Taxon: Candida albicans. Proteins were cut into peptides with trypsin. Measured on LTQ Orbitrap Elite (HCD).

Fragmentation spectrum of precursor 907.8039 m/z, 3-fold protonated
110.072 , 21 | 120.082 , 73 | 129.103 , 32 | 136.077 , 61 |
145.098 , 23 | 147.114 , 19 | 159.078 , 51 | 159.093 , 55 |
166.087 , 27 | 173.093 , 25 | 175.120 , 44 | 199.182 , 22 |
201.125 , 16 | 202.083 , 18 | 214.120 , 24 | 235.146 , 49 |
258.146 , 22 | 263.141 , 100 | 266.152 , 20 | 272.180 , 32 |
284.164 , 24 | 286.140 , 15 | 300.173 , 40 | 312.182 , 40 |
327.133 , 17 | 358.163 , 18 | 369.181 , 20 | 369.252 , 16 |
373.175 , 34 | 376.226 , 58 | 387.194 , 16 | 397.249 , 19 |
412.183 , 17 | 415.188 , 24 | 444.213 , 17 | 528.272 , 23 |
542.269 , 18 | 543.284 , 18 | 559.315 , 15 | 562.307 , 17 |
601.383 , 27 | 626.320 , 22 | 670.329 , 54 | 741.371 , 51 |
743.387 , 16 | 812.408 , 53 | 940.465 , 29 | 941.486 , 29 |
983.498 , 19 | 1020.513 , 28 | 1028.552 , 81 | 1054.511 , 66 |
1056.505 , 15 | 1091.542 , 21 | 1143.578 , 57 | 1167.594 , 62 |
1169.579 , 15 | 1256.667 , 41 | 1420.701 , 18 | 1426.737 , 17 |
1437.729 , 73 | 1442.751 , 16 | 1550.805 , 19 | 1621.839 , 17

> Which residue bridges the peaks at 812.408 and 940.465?
The peaks are 128.057 apart, matching glutamine (Q) with residue mass 128.059.

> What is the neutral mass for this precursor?
2720.390 Da. Working: subtract the proton mass 1.00728 from the m/z, then multiply by 3.

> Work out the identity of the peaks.
175.12 is y1 +R, 312.18 is y2 +H, 542.27 is y4 +TE, 670.33 is y6 +GA, 741.37 is y7 +A, 812.41 is y8 +A, 940.47 is y9 +Q, 1054.51 is y10 +N, 1167.59 is y11 +L, 1437.73 is y14 +GNV, 1550.81 is y15 +I, 1621.84 is y16 +A, 159.08 is b2 +TG, 258.15 is b3 +V, 373.18 is b4 +D, 444.21 is b5 +A, 1420.70 is y14-NH3, 626.32 is b7-H2O, 286.14 is internal VDA, 358.16 is internal IED, 415.19 is internal EDVA, 110.07 is immonium H

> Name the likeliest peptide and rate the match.
#1 TGVDASLIEDVAIGNVLNQAAGATEHR	0.99